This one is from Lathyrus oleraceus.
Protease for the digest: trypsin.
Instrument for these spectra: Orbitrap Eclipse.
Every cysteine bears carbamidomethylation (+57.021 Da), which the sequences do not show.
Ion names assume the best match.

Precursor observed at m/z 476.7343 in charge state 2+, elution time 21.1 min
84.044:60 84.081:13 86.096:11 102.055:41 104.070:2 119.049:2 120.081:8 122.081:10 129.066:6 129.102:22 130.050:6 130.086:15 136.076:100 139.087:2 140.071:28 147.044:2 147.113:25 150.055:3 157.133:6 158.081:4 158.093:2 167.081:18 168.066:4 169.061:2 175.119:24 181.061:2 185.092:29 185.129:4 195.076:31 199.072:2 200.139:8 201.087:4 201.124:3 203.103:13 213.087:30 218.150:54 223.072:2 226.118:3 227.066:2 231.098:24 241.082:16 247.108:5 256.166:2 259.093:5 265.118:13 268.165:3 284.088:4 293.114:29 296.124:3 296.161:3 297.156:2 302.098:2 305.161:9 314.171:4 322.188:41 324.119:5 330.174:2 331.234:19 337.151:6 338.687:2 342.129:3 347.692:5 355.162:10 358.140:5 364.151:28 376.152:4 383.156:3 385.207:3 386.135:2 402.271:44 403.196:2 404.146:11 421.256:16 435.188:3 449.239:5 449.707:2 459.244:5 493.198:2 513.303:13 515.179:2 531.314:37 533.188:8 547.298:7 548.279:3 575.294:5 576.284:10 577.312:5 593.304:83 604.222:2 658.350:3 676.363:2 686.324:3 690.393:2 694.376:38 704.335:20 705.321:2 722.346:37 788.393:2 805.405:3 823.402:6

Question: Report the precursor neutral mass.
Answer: Mass (neutral) 951.454 Da, computed as (m/z − 1.00728) × 2.

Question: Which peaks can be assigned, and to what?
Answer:
84.044,immonium E-H2O
84.081,immonium K-NH3
86.096,immonium L/I
102.055,a1
129.102,y1-H2O
130.086,y1-NH3
136.076,immonium Y
147.113,y1
200.139,y2-H2O
201.124,y2-NH3
218.150,y2
231.098,a2
241.082,b2-H2O
256.166,internal-AIA
259.093,b2
296.161,internal-EAI-H2O
314.171,internal-EAI
331.234,y3
338.687,y6-H2O 2+
347.692,y6 2+
364.151,internal-YEA
385.207,internal-EAIA
402.271,y4
404.146,b3-H2O
513.303,y5-H2O
531.314,y5
533.188,b4-H2O
604.222,b5-H2O
676.363,y6-H2O
694.376,y6
805.405,y7-H2O

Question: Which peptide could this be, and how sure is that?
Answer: EEYEAIAK [99%]